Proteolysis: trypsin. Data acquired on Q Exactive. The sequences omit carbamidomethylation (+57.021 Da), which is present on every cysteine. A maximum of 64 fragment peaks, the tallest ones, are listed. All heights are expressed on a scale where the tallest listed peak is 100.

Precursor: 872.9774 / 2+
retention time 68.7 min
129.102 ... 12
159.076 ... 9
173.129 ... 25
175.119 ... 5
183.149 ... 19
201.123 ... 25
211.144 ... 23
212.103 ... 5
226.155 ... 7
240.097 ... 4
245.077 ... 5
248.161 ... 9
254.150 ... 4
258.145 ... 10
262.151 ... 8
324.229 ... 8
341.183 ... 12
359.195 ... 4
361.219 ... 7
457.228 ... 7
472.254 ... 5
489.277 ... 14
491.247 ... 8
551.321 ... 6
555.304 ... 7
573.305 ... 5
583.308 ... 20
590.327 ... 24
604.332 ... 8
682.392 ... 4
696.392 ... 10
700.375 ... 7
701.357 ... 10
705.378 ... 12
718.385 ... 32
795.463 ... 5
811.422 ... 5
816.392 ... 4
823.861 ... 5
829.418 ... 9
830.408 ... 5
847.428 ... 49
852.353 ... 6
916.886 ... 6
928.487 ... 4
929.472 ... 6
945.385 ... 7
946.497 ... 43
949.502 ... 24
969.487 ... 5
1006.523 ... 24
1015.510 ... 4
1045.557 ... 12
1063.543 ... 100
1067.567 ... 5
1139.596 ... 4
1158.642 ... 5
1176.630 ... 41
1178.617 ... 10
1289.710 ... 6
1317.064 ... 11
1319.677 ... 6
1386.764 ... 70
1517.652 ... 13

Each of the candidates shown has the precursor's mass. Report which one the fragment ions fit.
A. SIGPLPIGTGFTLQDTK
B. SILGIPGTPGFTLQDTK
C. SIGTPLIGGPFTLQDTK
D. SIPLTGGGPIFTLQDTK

Answer: C

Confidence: near certain, 99%
Fragment ions: y2 = 248.161, y4 = 491.247, y5 = 604.332, y6 = 705.378, y8 = 949.502, y9 = 1006.523, y10 = 1063.543, y11 = 1176.630, y12 = 1289.710, y13 = 1386.764, b2 = 201.123, b3 = 258.145, b4 = 359.195, y1-18 = 129.102, b4-18 = 341.183, b6-18 = 551.321, a2 = 173.129, int GT = 159.076, int PL-28 = 183.149, int PL = 211.144, int GGP = 212.103, int PLI = 324.229